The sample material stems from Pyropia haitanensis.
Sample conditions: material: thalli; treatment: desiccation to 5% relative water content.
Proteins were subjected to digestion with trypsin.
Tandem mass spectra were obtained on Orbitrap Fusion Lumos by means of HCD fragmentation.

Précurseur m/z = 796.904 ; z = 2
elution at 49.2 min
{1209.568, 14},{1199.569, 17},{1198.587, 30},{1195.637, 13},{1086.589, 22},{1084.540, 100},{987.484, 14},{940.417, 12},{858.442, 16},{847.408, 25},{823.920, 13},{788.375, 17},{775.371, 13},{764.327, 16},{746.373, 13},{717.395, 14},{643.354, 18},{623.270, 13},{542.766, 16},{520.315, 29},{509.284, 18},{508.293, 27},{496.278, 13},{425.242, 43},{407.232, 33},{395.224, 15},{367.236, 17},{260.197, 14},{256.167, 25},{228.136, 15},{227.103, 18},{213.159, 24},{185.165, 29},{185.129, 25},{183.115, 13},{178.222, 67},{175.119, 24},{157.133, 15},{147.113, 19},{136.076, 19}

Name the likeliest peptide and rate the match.
(pyro)-QAVINPENTFYSVK
P(correct): 99%

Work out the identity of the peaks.
y1 = 147.113 | y4 = 496.278 | y5 = 643.354 | y7 = 858.442 | y8 = 987.484 | y9 = 1084.540 | y9(2+) = 542.766 | y10 = 1198.587 | b4 = 395.224 | b5 = 509.284 | a4 = 367.236 | precursor-NH3(2+) = 788.375 | immonium Y = 136.076

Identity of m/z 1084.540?
The peak at m/z 1084.540 is y9: the last 9 residues (PENTFYSVK), charge 1+.